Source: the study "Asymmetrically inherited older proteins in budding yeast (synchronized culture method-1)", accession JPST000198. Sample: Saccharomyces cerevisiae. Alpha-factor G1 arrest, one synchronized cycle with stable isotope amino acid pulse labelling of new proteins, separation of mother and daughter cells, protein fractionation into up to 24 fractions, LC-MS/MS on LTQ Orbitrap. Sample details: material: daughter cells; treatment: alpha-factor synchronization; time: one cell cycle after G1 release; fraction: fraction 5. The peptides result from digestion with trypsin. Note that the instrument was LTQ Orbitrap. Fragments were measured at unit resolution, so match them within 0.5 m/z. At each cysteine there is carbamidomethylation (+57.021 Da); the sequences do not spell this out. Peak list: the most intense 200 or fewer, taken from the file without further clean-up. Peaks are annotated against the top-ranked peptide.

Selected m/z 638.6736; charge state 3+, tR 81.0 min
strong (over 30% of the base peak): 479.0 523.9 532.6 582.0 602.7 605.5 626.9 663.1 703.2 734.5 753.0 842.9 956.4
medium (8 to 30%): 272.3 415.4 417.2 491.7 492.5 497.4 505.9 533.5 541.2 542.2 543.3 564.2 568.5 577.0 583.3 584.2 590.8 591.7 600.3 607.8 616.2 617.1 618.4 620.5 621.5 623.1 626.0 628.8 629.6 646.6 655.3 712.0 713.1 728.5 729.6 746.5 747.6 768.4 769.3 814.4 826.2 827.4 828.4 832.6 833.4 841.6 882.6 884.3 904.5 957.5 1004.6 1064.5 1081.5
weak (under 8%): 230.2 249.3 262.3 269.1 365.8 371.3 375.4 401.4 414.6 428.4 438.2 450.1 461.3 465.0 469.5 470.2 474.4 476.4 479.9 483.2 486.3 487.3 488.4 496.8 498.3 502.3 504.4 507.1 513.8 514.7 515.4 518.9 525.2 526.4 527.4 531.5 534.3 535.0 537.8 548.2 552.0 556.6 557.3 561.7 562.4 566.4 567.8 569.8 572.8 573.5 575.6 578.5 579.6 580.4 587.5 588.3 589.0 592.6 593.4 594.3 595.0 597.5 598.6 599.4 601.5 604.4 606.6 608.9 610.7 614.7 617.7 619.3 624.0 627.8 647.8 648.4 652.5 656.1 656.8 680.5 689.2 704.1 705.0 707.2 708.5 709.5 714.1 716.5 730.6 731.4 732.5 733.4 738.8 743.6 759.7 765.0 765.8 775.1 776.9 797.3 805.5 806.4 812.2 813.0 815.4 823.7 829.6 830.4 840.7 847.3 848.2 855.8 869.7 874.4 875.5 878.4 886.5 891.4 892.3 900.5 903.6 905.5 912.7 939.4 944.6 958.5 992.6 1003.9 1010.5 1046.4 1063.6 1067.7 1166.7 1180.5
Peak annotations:
y4: 492.5
y5 +I: 605.5
y6 +E: 734.5
y7 +V: 833.4
y8 +A: 904.5
y9 +Y: 1067.7
y10 +V: 1166.7
y14²⁺: 814.4
y15²⁺ +G: 842.9
b2 +DN: 230.2
b5 +GPI: 497.4
b9: 1010.5
b9²⁺: 505.9
b10 +A: 1081.5
b10²⁺: 541.2
b11²⁺ +V: 590.8
b12²⁺ +E: 655.3
b13²⁺ +I: 712.0
b8-H2O²⁺: 415.4
b11-H2O²⁺: 582.0
b12-H2O²⁺: 646.6
b13-H2O²⁺: 703.2
b5+i: 498.3
y5+i: 606.6
y8+i: 905.5
Putative IDs:
1. DNGPINHVYAVEIPLEK(+6.02) (almost certain, 99%)
Modifications: a heavy SILAC label on K17 | Formula: C80[13C]6H134N22O27 | Error: -0.0 ppm | Share of listed intensity explained: 23% | Bond coverage: 10 of 16 | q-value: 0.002 | Protein's organism: Saccharomyces cerevisiae | Observed mass: 1912.999 Da